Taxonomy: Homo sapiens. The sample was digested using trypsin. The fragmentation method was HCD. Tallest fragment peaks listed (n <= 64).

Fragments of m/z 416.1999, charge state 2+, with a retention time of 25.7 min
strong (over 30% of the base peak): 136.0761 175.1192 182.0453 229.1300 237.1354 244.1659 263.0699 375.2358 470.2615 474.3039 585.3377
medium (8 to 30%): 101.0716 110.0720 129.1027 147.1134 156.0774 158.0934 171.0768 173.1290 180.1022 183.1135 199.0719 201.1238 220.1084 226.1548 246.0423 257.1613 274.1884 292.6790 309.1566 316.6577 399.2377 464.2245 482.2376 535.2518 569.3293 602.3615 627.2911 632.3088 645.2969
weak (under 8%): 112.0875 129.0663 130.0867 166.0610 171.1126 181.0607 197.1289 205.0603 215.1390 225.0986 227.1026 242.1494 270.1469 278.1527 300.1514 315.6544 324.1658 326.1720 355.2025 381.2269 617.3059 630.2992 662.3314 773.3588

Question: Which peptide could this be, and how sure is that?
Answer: DM[Oxidation]VPEPK
Confidence: 98%
Runners-up: none

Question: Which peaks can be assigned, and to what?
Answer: y2 (244.1659); b2 (263.0699); y4 (470.2615); y5 (569.3293); b2-CH4SO (199.0719); y1-H2O (129.1027); y1 (147.1134); y2-H2O (226.1548); y1-NH3 (130.0867)

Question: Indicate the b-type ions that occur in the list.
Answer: b2.

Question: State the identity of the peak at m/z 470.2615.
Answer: At m/z 470.2615: y4, corresponding to the last 4 residues (PEPK), charge 1+.

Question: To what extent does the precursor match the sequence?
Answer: theoretical_mz=416.1995; error=+1.0 ppm.

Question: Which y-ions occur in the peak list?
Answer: y1, y2, y4 and y5.